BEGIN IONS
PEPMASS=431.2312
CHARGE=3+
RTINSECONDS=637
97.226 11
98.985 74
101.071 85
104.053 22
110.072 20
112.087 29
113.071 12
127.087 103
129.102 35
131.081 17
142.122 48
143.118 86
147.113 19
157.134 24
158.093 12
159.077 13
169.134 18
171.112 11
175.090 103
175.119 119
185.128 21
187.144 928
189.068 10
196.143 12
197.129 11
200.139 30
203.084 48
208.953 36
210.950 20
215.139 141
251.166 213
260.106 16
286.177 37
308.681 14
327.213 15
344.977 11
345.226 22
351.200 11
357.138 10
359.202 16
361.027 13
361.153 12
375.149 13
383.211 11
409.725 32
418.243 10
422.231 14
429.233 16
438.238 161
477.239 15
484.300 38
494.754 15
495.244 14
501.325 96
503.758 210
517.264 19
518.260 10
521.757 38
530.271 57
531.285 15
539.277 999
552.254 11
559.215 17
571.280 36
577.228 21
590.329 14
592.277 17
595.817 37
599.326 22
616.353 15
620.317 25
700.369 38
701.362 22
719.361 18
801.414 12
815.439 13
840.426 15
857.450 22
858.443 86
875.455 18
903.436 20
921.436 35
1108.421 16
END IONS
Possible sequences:
1. TIAMGTTDGLRR: 99%
Calculated mass: 1290.6714 Da
Precursor error: +0.3 ppm
Matched intensity: 79%
Backbone bonds with an ion: 9 of 11
Measured neutral mass: 1290.672 Da
Peak labels: 104.053 imm. M | 112.087 imm. R-NH3 | 131.081 internal GT-CO | 143.118 internal GL-CO | 157.134 internal IA-CO | 158.093 y1-NH3 | 159.077 internal GT | 171.112 internal GL | 175.090 internal AM-CO | 175.119 y1 | 185.128 internal IA | 187.144 a2 | 189.068 internal MG | 197.129 b2-H2O | 203.084 internal AM | 215.139 b2 | 251.166 y4^2 | 260.106 internal AMG | 286.177 b3 | 308.681 y5^2 | 327.213 internal GLR | 359.202 y6^2 | 361.153 internal AMGT | 375.149 internal GTTD | 409.725 y7^2 | 429.233 y8-H2O^2 | 438.238 y8^2 | 484.300 y4-NH3 | 494.754 y9-H2O^2 | 495.244 y9-NH3^2 | 501.325 y4 | 503.758 y9^2 | 530.271 y10-H2O^2 | 539.277 y10^2 | 595.817 y11^2 | 599.326 y5-NH3 | 616.353 y5 | 700.369 y6-NH3 | 801.414 y7-NH3 | 857.450 y8-H2O | 858.443 y8-NH3

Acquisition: Sample details: organism: unclassified Chromatiaceae bacterium; strain: isolate SS13; material: cells. The digesting enzyme was trypsin. Spectrometer: Q Exactive HF.